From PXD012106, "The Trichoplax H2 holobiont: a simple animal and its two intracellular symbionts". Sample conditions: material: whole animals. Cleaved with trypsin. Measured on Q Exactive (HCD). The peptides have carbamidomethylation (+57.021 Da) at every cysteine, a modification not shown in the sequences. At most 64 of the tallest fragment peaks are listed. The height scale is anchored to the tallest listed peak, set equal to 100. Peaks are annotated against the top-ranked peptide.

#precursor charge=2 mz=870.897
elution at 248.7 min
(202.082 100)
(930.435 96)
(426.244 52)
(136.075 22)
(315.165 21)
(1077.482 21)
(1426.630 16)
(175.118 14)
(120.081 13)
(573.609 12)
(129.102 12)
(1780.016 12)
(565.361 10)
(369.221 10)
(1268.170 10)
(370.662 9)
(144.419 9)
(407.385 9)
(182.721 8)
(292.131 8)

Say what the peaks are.
imm(F) (120.081), imm(Y) (136.075), y1 (175.118), b2 (202.082), b3 (315.165), y3 (369.221), y4 (426.244), y8 (930.435), y9 (1077.482), y12 (1426.630)

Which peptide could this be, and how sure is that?
SNIADYFPEYDGPPR
Match confidence: 0.99
Next best: -

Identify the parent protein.
Guanine nucleotide-binding protein subunit alpha (TRIADDRAFT_64258, B3S7R3, Trichoplax adhaerens), residues 280 to 294.